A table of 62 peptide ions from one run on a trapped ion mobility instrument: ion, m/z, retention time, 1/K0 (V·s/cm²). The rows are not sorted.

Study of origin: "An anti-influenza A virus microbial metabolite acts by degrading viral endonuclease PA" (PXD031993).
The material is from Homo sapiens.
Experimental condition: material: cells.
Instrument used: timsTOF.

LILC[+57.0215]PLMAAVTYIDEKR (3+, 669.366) RT 84.3 min; 1/K0 = 0.982
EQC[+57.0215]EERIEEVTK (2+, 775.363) RT 14.6 min; 1/K0 = 1.044
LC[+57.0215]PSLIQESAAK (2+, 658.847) RT 33.3 min; 1/K0 = 0.964
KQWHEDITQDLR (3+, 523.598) RT 24.8 min; 1/K0 = 0.805
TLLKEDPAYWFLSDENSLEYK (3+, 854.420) RT 77.2 min; 1/K0 = 0.989
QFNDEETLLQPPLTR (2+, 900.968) RT 58.4 min; 1/K0 = 1.139
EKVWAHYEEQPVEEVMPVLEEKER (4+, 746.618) RT 52.5 min; 1/K0 = 0.997
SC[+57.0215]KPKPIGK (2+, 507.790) RT 5.4 min; 1/K0 = 0.844
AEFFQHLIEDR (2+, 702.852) RT 51.6 min; 1/K0 = 0.997
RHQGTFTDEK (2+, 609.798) RT 6.5 min; 1/K0 = 0.922
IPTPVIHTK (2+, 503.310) RT 21.1 min; 1/K0 = 0.848
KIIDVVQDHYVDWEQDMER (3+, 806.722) RT 56.8 min; 1/K0 = 0.932
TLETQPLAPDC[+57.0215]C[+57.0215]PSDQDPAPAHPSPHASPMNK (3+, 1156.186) RT 30.1 min; 1/K0 = 1.080
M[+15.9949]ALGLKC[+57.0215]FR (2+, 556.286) RT 15.9 min; 1/K0 = 0.898
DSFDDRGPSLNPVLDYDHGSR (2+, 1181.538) RT 46.3 min; 1/K0 = 1.239
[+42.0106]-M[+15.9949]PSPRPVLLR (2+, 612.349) RT 46.8 min; 1/K0 = 0.955
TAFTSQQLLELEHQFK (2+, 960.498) RT 62.1 min; 1/K0 = 1.229
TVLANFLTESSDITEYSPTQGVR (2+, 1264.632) RT 78.3 min; 1/K0 = 1.334
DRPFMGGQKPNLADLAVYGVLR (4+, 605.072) RT 70.0 min; 1/K0 = 0.923
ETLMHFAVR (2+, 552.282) RT 36.4 min; 1/K0 = 0.899
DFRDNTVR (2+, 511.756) RT 9.9 min; 1/K0 = 0.859
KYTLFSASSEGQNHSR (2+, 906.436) RT 17.5 min; 1/K0 = 1.104
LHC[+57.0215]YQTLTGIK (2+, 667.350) RT 24.7 min; 1/K0 = 0.999
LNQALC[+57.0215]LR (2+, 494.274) RT 27.3 min; 1/K0 = 0.858
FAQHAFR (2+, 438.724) RT 9.9 min; 1/K0 = 0.822
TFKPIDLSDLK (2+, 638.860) RT 49.9 min; 1/K0 = 0.975
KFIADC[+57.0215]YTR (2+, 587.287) RT 19.1 min; 1/K0 = 0.927
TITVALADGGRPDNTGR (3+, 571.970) RT 28.5 min; 1/K0 = 0.880
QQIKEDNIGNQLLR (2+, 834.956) RT 32.0 min; 1/K0 = 1.076
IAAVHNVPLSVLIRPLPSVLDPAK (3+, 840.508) RT 77.1 min; 1/K0 = 1.067
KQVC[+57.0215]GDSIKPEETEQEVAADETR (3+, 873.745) RT 21.3 min; 1/K0 = 0.972
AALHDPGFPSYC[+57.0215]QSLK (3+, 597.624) RT 38.3 min; 1/K0 = 0.860
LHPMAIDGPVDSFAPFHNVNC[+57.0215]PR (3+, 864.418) RT 57.8 min; 1/K0 = 1.112
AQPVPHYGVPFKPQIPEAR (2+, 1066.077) RT 43.8 min; 1/K0 = 1.228
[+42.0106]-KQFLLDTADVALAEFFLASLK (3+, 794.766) RT 89.8 min; 1/K0 = 1.066
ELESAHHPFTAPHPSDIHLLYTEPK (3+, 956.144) RT 42.2 min; 1/K0 = 1.085
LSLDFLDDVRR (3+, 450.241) RT 63.9 min; 1/K0 = 0.776
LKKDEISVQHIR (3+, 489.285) RT 10.7 min; 1/K0 = 0.824
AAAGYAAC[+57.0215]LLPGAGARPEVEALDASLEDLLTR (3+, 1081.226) RT 87.2 min; 1/K0 = 1.158
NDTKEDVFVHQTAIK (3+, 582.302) RT 21.7 min; 1/K0 = 0.875
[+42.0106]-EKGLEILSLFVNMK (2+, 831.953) RT 74.7 min; 1/K0 = 1.077
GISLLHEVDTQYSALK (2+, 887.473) RT 54.2 min; 1/K0 = 1.156
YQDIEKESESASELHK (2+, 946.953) RT 16.5 min; 1/K0 = 1.135
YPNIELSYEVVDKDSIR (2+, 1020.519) RT 55.6 min; 1/K0 = 1.256
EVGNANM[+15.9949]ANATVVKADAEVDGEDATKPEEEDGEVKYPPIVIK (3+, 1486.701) RT 43.0 min; 1/K0 = 1.233
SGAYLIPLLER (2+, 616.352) RT 71.4 min; 1/K0 = 0.920
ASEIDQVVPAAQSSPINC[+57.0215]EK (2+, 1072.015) RT 42.2 min; 1/K0 = 1.207
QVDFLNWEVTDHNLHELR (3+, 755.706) RT 61.3 min; 1/K0 = 0.967
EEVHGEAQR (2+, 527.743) RT 5.8 min; 1/K0 = 0.841
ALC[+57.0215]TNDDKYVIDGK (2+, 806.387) RT 23.2 min; 1/K0 = 1.105
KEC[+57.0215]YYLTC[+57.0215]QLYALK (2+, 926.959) RT 50.7 min; 1/K0 = 1.149
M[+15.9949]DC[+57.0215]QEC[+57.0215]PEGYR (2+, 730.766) RT 10.0 min; 1/K0 = 0.969
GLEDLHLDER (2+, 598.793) RT 33.9 min; 1/K0 = 0.948
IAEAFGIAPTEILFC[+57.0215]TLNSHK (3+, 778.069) RT 84.2 min; 1/K0 = 1.022
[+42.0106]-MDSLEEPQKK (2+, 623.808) RT 25.8 min; 1/K0 = 0.965
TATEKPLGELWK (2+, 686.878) RT 38.3 min; 1/K0 = 1.014
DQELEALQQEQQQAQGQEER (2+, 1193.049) RT 35.2 min; 1/K0 = 1.257
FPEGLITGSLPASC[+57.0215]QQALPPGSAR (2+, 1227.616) RT 63.8 min; 1/K0 = 1.307
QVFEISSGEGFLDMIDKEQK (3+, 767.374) RT 75.0 min; 1/K0 = 0.976
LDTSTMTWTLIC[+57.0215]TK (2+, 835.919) RT 67.8 min; 1/K0 = 1.092
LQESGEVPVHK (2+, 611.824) RT 10.7 min; 1/K0 = 0.956
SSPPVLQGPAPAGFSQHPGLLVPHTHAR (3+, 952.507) RT 44.4 min; 1/K0 = 1.077